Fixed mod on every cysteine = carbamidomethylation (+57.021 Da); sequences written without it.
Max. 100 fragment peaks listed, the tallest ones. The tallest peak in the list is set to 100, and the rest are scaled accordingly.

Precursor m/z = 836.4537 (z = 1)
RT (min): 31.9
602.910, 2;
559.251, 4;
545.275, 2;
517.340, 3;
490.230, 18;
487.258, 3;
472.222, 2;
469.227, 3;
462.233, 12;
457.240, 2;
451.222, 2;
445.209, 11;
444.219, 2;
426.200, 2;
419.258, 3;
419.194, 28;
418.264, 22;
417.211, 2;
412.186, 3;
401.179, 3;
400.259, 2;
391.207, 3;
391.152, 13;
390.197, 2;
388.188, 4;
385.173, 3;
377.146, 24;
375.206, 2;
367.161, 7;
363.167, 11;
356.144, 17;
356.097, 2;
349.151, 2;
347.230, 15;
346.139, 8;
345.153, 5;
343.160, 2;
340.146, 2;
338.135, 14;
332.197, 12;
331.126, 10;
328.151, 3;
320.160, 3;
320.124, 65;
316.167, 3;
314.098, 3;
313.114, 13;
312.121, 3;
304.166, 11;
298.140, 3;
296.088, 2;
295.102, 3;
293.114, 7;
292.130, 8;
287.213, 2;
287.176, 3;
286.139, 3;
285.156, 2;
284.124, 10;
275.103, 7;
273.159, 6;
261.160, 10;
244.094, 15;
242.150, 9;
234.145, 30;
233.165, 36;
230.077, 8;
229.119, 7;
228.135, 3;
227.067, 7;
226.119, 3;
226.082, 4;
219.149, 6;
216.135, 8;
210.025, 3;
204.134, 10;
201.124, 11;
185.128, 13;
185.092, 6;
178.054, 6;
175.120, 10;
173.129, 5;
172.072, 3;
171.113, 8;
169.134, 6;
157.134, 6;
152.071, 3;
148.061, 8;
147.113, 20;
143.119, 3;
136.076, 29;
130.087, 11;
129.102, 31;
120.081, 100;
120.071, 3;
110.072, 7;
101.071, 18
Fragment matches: 147.113 [y1 +K] | 234.145 [y2 +S] | 347.230 [y3 +L] | 418.264 [y4 +A] | 517.340 [y5 +V] | 320.124 [b3 +DGF] | 419.194 [b4 +V] | 490.230 [b5 +A] | 129.102 [y1-H2O] | 216.135 [y2-H2O] | 400.259 [y4-H2O] | 401.179 [b4-H2O] | 472.222 [b5-H2O] | 292.130 [a3] | 462.233 [a5] | 304.166 [internal GFV] | 375.206 [internal GFVA] | 120.081 [imm. F]
Candidate: DGFVALSK (0.98)
Modified residues: none
Theoretical neutral mass: 835.4440 Da
Mass error: +2.9 ppm
Intensity explained: 41%
Source protein: ATP-dependent RNA helicase DDX1 (Ddx1, Q91VR5)
Residues: 253-260
Observed mass: 835.446 Da

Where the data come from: The sample under study is from Mus musculus. The protease used was trypsin. What were the spectra measured on? Q Exactive HF.